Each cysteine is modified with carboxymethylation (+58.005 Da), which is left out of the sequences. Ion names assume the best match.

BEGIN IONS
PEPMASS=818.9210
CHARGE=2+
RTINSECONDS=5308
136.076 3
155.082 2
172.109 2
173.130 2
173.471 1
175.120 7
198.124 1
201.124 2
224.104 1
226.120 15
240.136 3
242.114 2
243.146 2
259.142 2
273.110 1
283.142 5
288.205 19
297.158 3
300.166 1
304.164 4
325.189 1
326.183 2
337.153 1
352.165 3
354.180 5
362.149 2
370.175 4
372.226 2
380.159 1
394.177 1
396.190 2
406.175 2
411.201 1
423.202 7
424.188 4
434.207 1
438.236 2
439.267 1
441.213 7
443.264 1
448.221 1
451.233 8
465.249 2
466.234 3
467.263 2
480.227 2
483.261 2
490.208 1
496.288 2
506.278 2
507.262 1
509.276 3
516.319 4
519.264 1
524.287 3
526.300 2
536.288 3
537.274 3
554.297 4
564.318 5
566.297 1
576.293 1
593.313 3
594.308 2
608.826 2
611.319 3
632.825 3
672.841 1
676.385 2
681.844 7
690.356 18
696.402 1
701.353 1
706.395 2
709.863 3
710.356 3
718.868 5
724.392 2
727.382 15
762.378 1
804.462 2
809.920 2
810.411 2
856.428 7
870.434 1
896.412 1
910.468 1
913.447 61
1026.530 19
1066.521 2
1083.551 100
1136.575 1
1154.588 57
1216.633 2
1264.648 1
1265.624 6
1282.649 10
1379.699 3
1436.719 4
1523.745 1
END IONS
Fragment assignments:
ion	m/z
y1	175.120
y2	304.164
y3	451.233
y4	564.318
y5	727.382
y6	856.428
y7	913.447
y8	1026.530
y9	1083.551
y10	1154.588
y11	1282.649
y12	1379.699
y12²⁺	690.356
y13	1436.719
y13²⁺	718.868
y14	1523.745
y14²⁺	762.378
b2	201.124
b5	483.261
b6	554.297
b7	611.319
b10	910.468
y3-NH3	434.207
y5-NH3	710.356
y7-NH3	896.412
y7-H2O²⁺	448.221
y9-NH3	1066.521
y10-H2O	1136.575
y11-H2O	1264.648
y11-NH3	1265.624
y11-H2O²⁺	632.825
y12-NH3²⁺	681.844
y13-H2O²⁺	709.863
b3-H2O	240.136
b5-H2O	465.249
b5-NH3	466.234
b6-H2O	536.288
b6-NH3	537.274
b7-H2O	593.313
b8-H2O	706.395
a2	173.130
a6	526.300
p-H2O²⁺	809.920
p-NH3²⁺	810.411
internal GP	155.082
internal PQ-CO	198.124
internal SGP-H2O	224.104
internal PQ	226.120
internal SGP	242.114
internal GPQ	283.142
internal PQA	297.158
internal GPQA	354.180
internal SGPQ	370.175
internal PQAGL	467.263
internal PQAGLG	524.287
imm Y	136.076
Match: LSGPQAGLGEYLFER (99%)
Modified residues: none | Chemical formula: C74H113N19O23 | Calculated mass: 1635.8257 Da | Precursor error: +1.1 ppm | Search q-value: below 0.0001 | Measured neutral mass: 1635.827 Da | Stretches of unproven order: none

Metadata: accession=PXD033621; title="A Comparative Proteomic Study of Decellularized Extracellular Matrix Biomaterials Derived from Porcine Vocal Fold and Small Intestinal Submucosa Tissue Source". The sample material stems from Sus scrofa. The sample: material: vocal fold; treatment: decellularized. Digestion enzyme: trypsin. MS instrument: Orbitrap Fusion.